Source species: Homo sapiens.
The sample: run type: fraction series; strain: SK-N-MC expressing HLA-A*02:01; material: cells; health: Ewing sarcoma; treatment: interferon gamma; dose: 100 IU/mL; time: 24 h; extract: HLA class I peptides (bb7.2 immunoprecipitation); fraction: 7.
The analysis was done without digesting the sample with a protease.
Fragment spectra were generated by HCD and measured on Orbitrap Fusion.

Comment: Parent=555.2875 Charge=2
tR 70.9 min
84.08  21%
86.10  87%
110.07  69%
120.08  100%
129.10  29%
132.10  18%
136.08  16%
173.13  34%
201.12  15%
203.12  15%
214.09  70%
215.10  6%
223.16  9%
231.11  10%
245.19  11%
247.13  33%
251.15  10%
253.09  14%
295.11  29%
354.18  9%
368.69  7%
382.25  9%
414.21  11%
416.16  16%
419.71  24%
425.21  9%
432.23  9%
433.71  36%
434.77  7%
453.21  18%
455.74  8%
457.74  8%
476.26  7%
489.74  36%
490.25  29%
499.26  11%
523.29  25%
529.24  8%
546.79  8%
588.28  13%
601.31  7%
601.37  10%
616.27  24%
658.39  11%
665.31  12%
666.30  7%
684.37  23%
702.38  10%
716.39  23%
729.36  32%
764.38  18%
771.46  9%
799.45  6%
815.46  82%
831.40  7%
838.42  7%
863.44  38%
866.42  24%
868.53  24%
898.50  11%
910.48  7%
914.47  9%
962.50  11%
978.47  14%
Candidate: FM(+15.99)VDRVVDL
Reliability: secure, 99%
PTMs: oxidation on M2; Molecular formula: C49H80N12O15S; Calculated monoisotopic mass: 1108.5587 Da; Error: +1.6 ppm; Matched intensity: 44%; Bonds covered: 8 of 8; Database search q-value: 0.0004; Organism: Homo sapiens; Neutral mass: 1108.560 Da; Order taken from the database: none
Ion assignments: 86.10 immonium L/I; 120.08 immonium F; 132.10 y1; 231.11 b2-CH4SO; 247.13 y2; 295.11 b2; 432.23 b7(2+); 489.74 b8(2+); 523.29 prec-CH4SO(2+); 601.31 b5-CH4SO; 601.37 y5; 665.31 b5; 716.39 y6; 764.38 b6; 799.45 b7-CH4SO; 815.46 y7; 863.44 b7; 898.50 y8-CH4SO; 914.47 b8-CH4SO; 962.50 y8; 978.47 b8
Looks chimeric with: SLDHYIHLI (2+, m/z 555.80): 201.12 b2; 245.19 y2; 382.25 y3; 453.21 b4; 616.27 b5; 658.39 y5; 729.36 b6; 866.42 b7; 910.48 y7